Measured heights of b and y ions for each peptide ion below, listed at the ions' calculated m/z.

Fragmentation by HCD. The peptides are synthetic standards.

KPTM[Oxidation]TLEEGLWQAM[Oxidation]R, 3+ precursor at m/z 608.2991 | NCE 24
175.119: 9 = y1
226.155: 4 = b2
261.129: 3 = y4++
322.154: 8 = y2
354.168: 63 = y5++
393.191: 38 = y3
409.210: 2 = b7++
410.710: 9 = y6++
473.731: 5 = b8++
474.238: 5 = b4
502.242: 21 = b9++
521.250: 70 = y4
558.784: 12 = b10++
575.286: 9 = b5
651.824: 17 = b11++
688.370: 10 = b6
707.329: 100 = y5
715.853: 6 = b12++
751.371: 6 = b13++
817.412: 13 = b7
820.413: 8 = y6
877.435: 14 = y7
946.455: 9 = b8
1003.477: 45 = b9
1006.477: 8 = y8
1116.561: 53 = b10
1135.520: 2 = y9
1302.640: 5 = b11

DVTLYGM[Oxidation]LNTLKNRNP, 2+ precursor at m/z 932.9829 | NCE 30
116.071: 18 = y1
215.103: 28 = b2
316.150: 100 = b3
429.234: 32 = b4
500.258: 40 = y4
718.869: 21 = y12++
875.451: 44 = b15++
875.469: 44 = y15++
956.527: 58 = y8
1069.611: 30 = y9
1273.668: 39 = y11

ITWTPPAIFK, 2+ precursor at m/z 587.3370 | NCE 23
147.113: 1 = y1
215.139: 33 = b2
294.181: 4 = y2
336.708: 9 = y6++
401.218: 3 = b3
480.271: 32 = y8++
502.266: 16 = b4
530.795: 9 = y9++
575.355: 3 = y5
672.408: 100 = y6
773.456: 50 = y7
880.493: 2 = b8
959.535: 67 = y8
1060.583: 10 = y9

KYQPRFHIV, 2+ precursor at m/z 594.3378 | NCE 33
231.170: 17 = y2
292.166: 9 = b2
420.224: 16 = b3
479.256: 72 = b7++
530.290: 6 = y8++
535.798: 40 = b8++
673.378: 7 = b5
768.452: 100 = y6
896.510: 56 = y7
957.505: 41 = b7
1059.573: 72 = y8